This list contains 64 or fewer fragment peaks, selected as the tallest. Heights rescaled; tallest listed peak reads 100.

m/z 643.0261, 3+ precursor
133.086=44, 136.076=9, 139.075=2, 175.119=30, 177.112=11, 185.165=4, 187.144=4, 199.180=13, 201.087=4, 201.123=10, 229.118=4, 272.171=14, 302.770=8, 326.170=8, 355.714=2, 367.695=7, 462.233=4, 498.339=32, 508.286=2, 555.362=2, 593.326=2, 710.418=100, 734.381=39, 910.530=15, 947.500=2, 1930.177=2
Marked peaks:
y1 +R: 175.119
y2 +P: 272.171
y4 +LL: 498.339
y6 +PN(+0.98): 710.418
y6^2+: 355.714
y8 +SL: 910.530
b2 +EA: 201.087
internal-SL: 201.123
internal-N(+0.98)L: 229.118
internal-LPN(+0.98): 326.170
Match: EALTTIIAGM(+15.99)SLPN(+0.98)LLPR
Probability correct: 0.90
Elemental formula: C85H147N21O27S | Calculated mass: 1926.0496 Da | Cleavages seen: 6 of 17 | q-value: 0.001 | Neutral mass: 1926.056 Da | Stretches of unproven order: E1-A2, L3-M10, S11-L12, P13-N14

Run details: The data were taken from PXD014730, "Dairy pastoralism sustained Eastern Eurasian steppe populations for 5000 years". Experimental condition: organism: Homo sapiens (ancient); material: dental calculus; extract: demineralized, SP3 protein extraction. Digested with trypsin. Instrument used: Q Exactive.